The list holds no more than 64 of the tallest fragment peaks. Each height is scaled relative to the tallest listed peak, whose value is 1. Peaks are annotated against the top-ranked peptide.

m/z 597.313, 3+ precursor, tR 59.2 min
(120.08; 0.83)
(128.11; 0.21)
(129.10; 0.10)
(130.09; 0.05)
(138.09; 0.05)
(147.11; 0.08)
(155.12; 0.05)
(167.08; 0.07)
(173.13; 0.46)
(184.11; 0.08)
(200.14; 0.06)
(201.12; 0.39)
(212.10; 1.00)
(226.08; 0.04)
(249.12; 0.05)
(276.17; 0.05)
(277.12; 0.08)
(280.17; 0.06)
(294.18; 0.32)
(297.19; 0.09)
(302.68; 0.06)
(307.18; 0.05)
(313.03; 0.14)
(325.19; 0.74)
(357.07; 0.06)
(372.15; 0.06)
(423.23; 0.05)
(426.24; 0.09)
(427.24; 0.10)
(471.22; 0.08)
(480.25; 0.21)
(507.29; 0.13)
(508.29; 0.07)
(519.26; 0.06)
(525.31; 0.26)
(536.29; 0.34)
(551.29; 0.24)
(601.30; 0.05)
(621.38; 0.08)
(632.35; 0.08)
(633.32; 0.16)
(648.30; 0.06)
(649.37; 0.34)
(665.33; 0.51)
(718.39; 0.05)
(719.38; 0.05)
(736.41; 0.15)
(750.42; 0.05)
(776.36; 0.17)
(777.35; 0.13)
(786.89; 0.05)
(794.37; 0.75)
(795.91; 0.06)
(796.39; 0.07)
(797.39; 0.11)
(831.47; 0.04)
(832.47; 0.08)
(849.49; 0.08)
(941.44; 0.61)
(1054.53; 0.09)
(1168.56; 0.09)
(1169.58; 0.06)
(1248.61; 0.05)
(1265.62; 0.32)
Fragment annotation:
  147.11 y1
  294.18 y2
  423.23 y3
  480.25 y4
  551.29 y5
  665.33 y6
  794.37 y7
  941.44 y8
  471.22 y8++
  1054.53 y9
  1168.56 y10
  1265.62 y11
  633.32 y11++
  201.12 b2
  525.31 b5
  736.41 b7
  849.49 b8
  129.10 y1-H2O
  130.09 y1-NH3
  276.17 y2-H2O
  648.30 y6-NH3
  776.36 y7-H2O
  777.35 y7-NH3
  519.26 y9-NH3++
  786.89 y14-NH3++
  280.17 b3-H2O
  507.29 b5-H2O
  718.39 b7-H2O
  719.38 b7-NH3
  832.47 b8-NH3
  173.13 a2
  184.11 int(PN-CO)
  212.10 int(PN)
  249.12 int(FE-CO)
  277.12 int(FE)
  325.19 int(PNL)
  372.15 int(ENAG)
  426.24 int(TPNL)
  536.29 int(PNLPN)
  601.30 int(PNLFE)
  649.37 int(PNLPNL)
  120.08 Imm-F
Top candidate: VTPNLPNLFENAGEFK
Posterior probability: 0.99
Other candidates: none
Mods: none; Share of listed intensity explained: 85%; Species: Homo sapiens; Precursor neutral mass: 1788.917 Da

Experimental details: Origin (species): Homo sapiens. These are HCD spectra.